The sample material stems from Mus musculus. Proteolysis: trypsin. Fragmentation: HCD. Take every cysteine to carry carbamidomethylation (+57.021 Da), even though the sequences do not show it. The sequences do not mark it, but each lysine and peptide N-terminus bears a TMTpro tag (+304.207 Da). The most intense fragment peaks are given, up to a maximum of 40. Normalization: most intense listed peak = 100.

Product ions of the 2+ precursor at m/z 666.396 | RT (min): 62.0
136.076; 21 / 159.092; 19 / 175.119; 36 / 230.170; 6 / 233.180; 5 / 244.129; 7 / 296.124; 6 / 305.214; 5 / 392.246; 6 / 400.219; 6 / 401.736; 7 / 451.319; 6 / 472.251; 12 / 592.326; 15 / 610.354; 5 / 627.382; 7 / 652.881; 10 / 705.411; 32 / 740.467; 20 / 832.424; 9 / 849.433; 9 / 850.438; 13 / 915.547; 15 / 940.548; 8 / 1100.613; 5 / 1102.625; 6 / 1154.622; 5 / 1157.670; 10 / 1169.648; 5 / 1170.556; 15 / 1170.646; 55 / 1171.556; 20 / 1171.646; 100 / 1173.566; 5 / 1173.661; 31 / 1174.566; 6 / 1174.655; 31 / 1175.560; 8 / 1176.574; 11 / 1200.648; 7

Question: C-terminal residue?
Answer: Arginine, written R.

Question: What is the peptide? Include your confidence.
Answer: SAELPILER - firm

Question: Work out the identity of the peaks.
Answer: y(1) = 175.119, y(5) = 627.382, y(6) = 740.467, y(8) = 940.548, b(1) = 392.246, b(3) = 592.326, b(4) = 705.411, b(6) = 915.547, b(8) = 1157.670, y(3)-NH3 = 400.219, y(5)-NH3 = 610.354, tag ion = 305.214